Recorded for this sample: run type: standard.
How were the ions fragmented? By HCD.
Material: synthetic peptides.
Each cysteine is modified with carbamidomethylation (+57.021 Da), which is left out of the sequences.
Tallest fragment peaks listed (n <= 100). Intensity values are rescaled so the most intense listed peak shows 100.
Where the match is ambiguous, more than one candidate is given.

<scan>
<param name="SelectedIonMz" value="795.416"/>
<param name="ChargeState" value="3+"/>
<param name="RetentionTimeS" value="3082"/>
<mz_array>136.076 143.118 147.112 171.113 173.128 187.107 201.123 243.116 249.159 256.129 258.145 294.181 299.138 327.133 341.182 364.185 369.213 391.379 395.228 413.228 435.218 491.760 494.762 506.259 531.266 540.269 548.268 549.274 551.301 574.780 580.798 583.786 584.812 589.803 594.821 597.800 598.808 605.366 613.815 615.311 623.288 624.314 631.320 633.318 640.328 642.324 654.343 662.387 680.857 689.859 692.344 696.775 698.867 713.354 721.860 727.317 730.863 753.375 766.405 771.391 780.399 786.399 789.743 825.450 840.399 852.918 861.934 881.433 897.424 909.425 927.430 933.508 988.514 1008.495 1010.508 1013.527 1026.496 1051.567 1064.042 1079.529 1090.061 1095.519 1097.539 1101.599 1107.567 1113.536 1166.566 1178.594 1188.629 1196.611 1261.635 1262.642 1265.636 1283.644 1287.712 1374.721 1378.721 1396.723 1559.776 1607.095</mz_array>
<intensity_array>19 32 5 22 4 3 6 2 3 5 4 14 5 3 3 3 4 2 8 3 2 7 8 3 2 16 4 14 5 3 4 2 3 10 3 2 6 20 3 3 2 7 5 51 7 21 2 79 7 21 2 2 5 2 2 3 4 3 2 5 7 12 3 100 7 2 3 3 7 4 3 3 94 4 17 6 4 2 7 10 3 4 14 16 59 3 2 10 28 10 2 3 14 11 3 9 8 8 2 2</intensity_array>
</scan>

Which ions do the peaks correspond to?
immonium Y 136.076
a(2) 143.118
y(1) 147.112
b(2) 171.113
int(LS-CO) 173.128
int(VS) 187.107
int(LS) 201.123
b(3) 258.145
y(2) 294.181
int(YY-CO) 299.138
int(YY) 327.133
b(4)-H2O 341.182
int(SLY) 364.185
int(GPLT) 369.213
y(3) 395.228
y(7) 2+ 413.228
y(8) 2+ 494.762
b(11)-H2O 2+ 540.269
b(11) 2+ 549.274
y(9) 2+ 551.301
b(12)-H2O 2+ 589.803
y(10) 2+ 594.821
b(12) 2+ 598.808
y(5) 605.366
b(13)-H2O 2+ 633.318
b(13) 2+ 642.324
y(6) 662.387
b(14)-H2O 2+ 689.859
b(14) 2+ 698.867
b(15)-H2O 2+ 771.391
b(15) 2+ 780.399
p-NH3 3+ 789.743
y(7) 825.450
b(16)-H2O 2+ 852.918
b(16) 2+ 861.934
b(17)-H2O 2+ 881.433
b(9) 897.424
y(17) 2+ 933.508
y(8) 988.514
b(10) 1010.508
y(18) 2+ 1013.527
y(19) 2+ 1064.042
b(11)-H2O 1079.529
b(11) 1097.539
y(9) 1101.599
y(20) 2+ 1107.567
b(12)-H2O 1178.594
y(10) 1188.629
b(12) 1196.611
b(13)-H2O 1265.636
b(13) 1283.644
y(12) 1374.721
b(14)-H2O 1378.721
b(14) 1396.723
b(15) 1559.776

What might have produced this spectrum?
1. AVSTCGAHLLSVSLYYGPLTFK, very high

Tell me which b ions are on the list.
b2, b3, b9, b10, b11, b12, b13, b14, b15 and b16.

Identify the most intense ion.
What appears at m/z 825.450 is y(7), namely the last 7 residues (YGPLTFK), charge 1+.

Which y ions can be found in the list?
y1, y2, y3, y5, y6, y7, y8, y9, y10, y12, y17, y18, y19 and y20.

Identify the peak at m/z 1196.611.
m/z 1196.611 is assigned as b(12), that is, the first 12 residues (AVSTCGAHLLSV), charge 1+.